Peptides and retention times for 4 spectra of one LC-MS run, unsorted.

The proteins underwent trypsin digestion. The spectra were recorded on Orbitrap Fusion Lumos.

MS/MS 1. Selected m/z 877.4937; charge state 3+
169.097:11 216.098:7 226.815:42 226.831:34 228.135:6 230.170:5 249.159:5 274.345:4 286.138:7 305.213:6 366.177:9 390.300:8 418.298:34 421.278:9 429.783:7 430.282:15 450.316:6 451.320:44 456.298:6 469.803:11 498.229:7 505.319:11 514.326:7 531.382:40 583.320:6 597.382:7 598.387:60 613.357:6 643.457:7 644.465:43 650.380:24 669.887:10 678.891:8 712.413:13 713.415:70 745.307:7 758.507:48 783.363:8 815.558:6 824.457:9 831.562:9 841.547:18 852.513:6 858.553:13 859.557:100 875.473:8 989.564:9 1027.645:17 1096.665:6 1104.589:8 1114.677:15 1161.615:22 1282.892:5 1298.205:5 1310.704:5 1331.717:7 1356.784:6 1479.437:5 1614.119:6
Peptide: (+304.21)-ILINTPASQGGIGDLYN(+0.98)FK(+304.21), 0.99
Annotated peaks:
mz,ion
859.557,b5
713.415,y3
598.387,y2
758.507,b4
451.320,y1
644.465,b3
531.382,b2
418.298,b1
1161.615,y7
841.547,b5-H2O
1027.645,b7
1114.677,b8
169.097,internal-PA
989.564,y5
831.562,a5
1104.589,y6
390.300,a1
216.098,internal-NT
1331.717,y9
286.138,internal-IGD
498.229,internal-PASQGG
1356.784,b11
228.135,internal-IN
1096.665,b8-H2O
305.213,tag ion
RT: 86.3 min

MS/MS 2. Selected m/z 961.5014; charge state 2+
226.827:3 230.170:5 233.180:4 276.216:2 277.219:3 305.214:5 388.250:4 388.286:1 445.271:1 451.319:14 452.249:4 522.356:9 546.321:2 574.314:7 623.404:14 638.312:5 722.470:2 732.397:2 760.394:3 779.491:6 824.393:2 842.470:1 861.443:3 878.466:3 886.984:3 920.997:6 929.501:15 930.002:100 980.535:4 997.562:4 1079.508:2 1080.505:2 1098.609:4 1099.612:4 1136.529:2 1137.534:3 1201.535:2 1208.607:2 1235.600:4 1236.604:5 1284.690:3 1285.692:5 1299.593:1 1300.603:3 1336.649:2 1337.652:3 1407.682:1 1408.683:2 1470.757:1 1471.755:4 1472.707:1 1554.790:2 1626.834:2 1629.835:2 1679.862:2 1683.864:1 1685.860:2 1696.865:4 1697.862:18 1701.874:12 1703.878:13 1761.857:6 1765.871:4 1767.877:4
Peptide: (+304.21)-M(+15.99)GEWTW(+31.99)GVTAK(+304.21), 0.90
Annotated peaks:
mz,ion
929.501,parent-CH4SO^2
623.404,y3
451.319,y1
522.356,y2
574.314,b3-CH4SO
779.491,y5
305.214,tag ion
638.312,b3
997.562,y6
452.249,b1
1099.612,y7 iso1
1098.609,y7
980.535,y6-NH3
1235.600,b8-CH4SO
760.394,b4-CH4SO
1137.534,b7-CH4SO iso1
1337.652,b9-CH4SO iso1
1284.690,y8
861.443,b5-CH4SO
824.393,b4
1136.529,b7-CH4SO
722.470,y4
1336.649,b9-CH4SO
1080.505,b6-CH4SO iso1
1079.508,b6-CH4SO
445.271,b2-CH4SO
1470.757,y10
1299.593,b8
1407.682,b10-CH4SO
RT: 69.6 min

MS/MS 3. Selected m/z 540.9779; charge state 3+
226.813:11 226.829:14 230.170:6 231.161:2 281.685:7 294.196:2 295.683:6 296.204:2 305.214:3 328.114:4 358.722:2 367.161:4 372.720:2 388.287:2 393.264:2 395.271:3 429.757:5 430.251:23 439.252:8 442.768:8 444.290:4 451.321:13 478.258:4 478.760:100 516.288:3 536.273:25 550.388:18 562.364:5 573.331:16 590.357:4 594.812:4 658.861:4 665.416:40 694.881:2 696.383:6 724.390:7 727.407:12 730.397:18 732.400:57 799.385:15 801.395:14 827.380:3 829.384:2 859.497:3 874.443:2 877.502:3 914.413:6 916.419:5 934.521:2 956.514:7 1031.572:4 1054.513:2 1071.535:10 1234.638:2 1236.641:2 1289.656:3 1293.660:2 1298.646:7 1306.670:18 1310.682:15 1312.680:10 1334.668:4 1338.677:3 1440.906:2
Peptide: (+304.21)-REPGPN(+0.98)DVK(+304.21), 0.99
Annotated peaks:
mz,ion
478.760,b6^2
665.416,y3
536.273,b7^2
550.388,y2
573.331,b2-NH3
451.321,y1
727.407,b4-NH3
1071.535,b7
439.252,y5^2
956.514,b6
295.683,b2^2
562.364,a2
590.357,b2
1031.572,y7
328.114,internal-PN(+0.98)D
367.161,internal-PGPN(+0.98)
305.214,tag ion
516.288,y7^2
877.502,y5
231.161,b1^2
1054.513,b7-NH3
934.521,y6
372.720,b4^2
RT: 37.1 min

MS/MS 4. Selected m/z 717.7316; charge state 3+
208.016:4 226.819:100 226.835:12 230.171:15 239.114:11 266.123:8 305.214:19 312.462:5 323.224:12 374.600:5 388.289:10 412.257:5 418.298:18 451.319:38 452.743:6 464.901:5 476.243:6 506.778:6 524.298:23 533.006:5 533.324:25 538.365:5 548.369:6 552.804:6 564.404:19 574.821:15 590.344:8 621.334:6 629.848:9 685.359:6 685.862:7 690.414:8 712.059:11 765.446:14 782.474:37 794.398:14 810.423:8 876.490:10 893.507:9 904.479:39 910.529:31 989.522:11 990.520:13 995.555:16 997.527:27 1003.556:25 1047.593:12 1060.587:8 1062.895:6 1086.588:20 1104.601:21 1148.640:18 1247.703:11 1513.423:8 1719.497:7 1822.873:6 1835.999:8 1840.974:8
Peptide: (+304.21)-IDGQWVTHQW(+31.99)LK(+304.21), 0.90
Annotated peaks:
mz,ion
904.479,b5
451.319,y1
782.474,y3
910.529,y4
533.324,b2
1003.556,b6
524.298,y5^2
1104.601,b7
1086.588,b7-H2O
564.404,y2
305.214,tag ion
1148.640,y6
418.298,b1
574.821,y6^2
765.446,y3-NH3
794.398,b10^2
1047.593,y5
712.059,parent-NH3^3
239.114,internal-TH
1247.703,y7
876.490,a5
893.507,y4-NH3
266.123,internal-HQ
590.344,b3
685.862,b9^2 iso1
621.334,b8^2
685.359,b9^2
RT: 72.7 min